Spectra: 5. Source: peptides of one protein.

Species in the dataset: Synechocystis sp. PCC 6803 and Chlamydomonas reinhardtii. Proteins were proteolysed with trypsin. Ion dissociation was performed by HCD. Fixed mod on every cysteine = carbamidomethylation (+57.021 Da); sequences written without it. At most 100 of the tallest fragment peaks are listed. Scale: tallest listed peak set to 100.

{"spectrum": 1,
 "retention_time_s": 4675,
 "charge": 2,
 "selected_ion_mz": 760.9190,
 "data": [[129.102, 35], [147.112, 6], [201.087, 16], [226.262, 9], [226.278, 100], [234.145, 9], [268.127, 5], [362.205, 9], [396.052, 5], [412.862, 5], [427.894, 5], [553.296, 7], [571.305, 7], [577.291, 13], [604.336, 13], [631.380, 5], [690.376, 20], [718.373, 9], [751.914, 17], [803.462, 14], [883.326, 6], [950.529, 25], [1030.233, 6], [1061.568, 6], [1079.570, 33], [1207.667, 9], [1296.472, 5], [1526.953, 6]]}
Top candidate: EALKEFILSQGASK
ID confidence: 99%
Alternatives: none in contention
Ion assignments: 147.112 y1 | 234.145 y2 | 362.205 y4 | 577.291 y6 | 690.376 y7 | 803.462 y8 | 950.529 y9 | 1079.570 y10 | 1207.667 y11 | 604.336 y11++ | 201.087 b2 | 571.305 b5 | 718.373 b6 | 129.102 y1-H2O | 1061.568 y10-H2O | 553.296 b5-H2O | 751.914 parent-H2O++

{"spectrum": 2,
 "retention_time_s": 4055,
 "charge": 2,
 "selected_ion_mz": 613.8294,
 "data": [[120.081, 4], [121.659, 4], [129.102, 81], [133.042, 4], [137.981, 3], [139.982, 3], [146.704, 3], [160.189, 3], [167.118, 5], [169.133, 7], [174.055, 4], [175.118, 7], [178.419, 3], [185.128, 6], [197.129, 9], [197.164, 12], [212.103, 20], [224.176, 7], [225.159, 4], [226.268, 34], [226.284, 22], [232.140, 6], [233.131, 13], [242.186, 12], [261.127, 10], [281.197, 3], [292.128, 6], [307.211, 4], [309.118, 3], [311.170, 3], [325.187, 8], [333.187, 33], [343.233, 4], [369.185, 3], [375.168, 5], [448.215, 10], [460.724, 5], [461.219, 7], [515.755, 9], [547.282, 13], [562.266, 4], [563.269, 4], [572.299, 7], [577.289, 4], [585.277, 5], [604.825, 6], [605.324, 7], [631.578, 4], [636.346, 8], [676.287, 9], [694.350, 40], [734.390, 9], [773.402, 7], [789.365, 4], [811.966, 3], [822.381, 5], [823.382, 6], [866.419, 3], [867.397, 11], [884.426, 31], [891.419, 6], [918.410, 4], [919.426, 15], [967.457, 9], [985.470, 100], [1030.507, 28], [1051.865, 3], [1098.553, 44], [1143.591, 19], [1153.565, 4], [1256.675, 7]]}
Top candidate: KLTW(+3.99)FVDTGR
ID confidence: 90%
Alternatives: none in contention
Ion assignments: 175.118 y1 | 232.140 y2 | 333.187 y3 | 448.215 y4 | 547.282 y5 | 694.350 y6 | 884.426 y7 | 985.470 y8 | 1098.553 y9 | 242.186 b2 | 343.233 b3 | 866.419 y7-H2O | 867.397 y7-NH3 | 967.457 y8-H2O | 224.176 b2-H2O | 225.159 b2-NH3 | 604.825 parent-H2O++ | 292.128 int TW(+3.99) | 120.081 immonium F | 605.324 parent-H2O++ isotope

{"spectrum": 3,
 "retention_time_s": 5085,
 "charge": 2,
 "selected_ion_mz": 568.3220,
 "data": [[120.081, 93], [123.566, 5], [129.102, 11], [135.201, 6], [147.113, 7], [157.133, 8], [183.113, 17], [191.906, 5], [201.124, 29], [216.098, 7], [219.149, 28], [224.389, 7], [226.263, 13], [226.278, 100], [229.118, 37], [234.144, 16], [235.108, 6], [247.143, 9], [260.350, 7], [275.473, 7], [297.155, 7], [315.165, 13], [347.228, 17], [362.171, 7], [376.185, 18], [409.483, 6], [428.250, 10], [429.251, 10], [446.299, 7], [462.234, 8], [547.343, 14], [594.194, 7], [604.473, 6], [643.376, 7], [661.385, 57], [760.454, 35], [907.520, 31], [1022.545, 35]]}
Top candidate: LN(+0.98)FVNTVLSK
ID confidence: 99%
Alternatives: none in contention
Ion assignments: 147.113 y1 | 234.144 y2 | 347.228 y3 | 446.299 y4 | 547.343 y5 | 661.385 y6 | 760.454 y7 | 907.520 y8 | 1022.545 y9 | 229.118 b2 | 376.185 b3 | 129.102 y1-H2O | 643.376 y6-H2O | 201.124 a2 | 216.098 int NT | 219.149 int FV-CO | 247.143 int FV | 297.155 int VNT-H2O | 315.165 int VNT | 362.171 int N(+0.98)FV | 428.250 int NTVL | 462.234 int FVNT | 120.081 immonium F

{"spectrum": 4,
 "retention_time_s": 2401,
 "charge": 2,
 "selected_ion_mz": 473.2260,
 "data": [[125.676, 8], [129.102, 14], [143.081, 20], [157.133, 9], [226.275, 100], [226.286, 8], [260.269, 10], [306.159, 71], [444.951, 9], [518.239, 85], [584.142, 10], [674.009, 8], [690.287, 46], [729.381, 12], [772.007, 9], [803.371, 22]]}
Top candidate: AALGDPN(+0.98)MR
ID confidence: 99%
Alternatives: none in contention
Ion assignments: 306.159 y2 | 518.239 y4 | 690.287 y6 | 803.371 y7 | 143.081 b2

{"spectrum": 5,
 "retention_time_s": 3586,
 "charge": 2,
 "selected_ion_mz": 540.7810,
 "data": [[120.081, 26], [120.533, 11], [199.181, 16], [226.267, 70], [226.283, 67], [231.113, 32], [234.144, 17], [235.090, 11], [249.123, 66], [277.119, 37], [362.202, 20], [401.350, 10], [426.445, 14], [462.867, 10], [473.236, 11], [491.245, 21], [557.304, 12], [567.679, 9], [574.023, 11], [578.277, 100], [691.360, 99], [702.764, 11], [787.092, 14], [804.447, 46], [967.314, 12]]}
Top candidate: EFILSQ(+0.98)GASK
ID confidence: 99%
Alternatives: none in contention
Ion assignments: 234.144 y2 | 362.202 y4 | 491.245 y5 | 578.277 y6 | 691.360 y7 | 804.447 y8 | 277.119 b2 | 473.236 y5-H2O | 249.123 a2 | 120.081 immonium F

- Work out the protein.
  glutamate--tRNA ligase (CHLRE_11g467547v5, A8JF35, Chlamydomonas reinhardtii).

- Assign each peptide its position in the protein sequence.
  LNFVNTVLSK (468-477), KLTWFVDTGR (479-488), EALKEFILSQGASK (511-524), EFILSQGASK (515-524), AALGDPNMR (699-707).

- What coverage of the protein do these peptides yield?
  The sequence coverage is 43 of 763 residues, equal to 6%.